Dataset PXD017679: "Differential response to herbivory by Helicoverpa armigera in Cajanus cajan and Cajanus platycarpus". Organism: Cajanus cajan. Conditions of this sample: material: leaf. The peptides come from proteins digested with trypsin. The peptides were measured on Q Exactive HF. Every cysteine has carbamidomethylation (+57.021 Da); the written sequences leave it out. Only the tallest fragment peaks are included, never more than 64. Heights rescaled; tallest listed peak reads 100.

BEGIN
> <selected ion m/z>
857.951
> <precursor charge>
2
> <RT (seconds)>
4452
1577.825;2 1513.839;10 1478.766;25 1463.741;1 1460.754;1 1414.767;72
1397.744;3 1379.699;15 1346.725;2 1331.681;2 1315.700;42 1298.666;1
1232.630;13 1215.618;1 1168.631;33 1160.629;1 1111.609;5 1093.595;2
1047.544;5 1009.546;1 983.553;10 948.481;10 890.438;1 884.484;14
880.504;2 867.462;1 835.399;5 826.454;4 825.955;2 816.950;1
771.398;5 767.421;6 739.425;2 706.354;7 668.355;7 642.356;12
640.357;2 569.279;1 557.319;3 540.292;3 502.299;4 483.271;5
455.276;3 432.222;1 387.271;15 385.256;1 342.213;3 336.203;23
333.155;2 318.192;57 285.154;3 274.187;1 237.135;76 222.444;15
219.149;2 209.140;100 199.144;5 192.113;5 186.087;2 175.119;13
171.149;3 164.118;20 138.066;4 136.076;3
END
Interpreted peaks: 175.119 is y1+ +R; 274.187 is y2+ +V; 387.271 is y3+ +I; 502.299 is y4+ +D; 706.354 is y6+ +GM[Oxidation]; 835.399 is y7+ +E; 948.481 is y8+ +L; 1047.544 is y9+ +V; 1232.630 is y11+ +GQ; 1379.699 is y12+ +F; 1478.766 is y13+ +V; 1577.825 is y14+ +V; 237.135 is b2+ +HV; 336.203 is b3+ +V; 483.271 is b4+ +F; 540.292 is b5+ +G; 668.355 is b6+ +Q; 767.421 is b7+ +V; 880.504 is b8+ +L; 1009.546 is b9+ +E; 642.356 is y6-CH4SO+; 771.398 is y7-CH4SO+; 884.484 is y8-CH4SO+; 983.553 is y9-CH4SO+; 1111.609 is y10-CH4SO+; 1168.631 is y11-CH4SO+; 1315.700 is y12-CH4SO+; 1414.767 is y13-CH4SO+; 1460.754 is y13-H2O+; 1513.839 is y14-CH4SO+; 318.192 is b3-H2O+; 209.140 is a2+; 455.276 is a4+; 640.357 is a6+; 739.425 is a7+; 825.955 is p-CH4SO++; 171.149 is int. VV-CO; 186.087 is int. GQ; 199.144 is int. VV; 285.154 is int. GQV; 333.155 is int. FGQ; 432.222 is int. VFGQ
Peptide call: HVVFGQVLEGM[Oxidation]DIVR
ID confidence: very high
Mods: oxidation on M11
Intensity explained: 89%
Bond coverage: 13 of 14
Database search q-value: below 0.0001
Protein: Peptidyl-prolyl cis-trans isomerase (KK1_008268, A0A151U8E3)
Residues: 66-80
Taxon: Cajanus cajan
Order taken from the database: G10-M11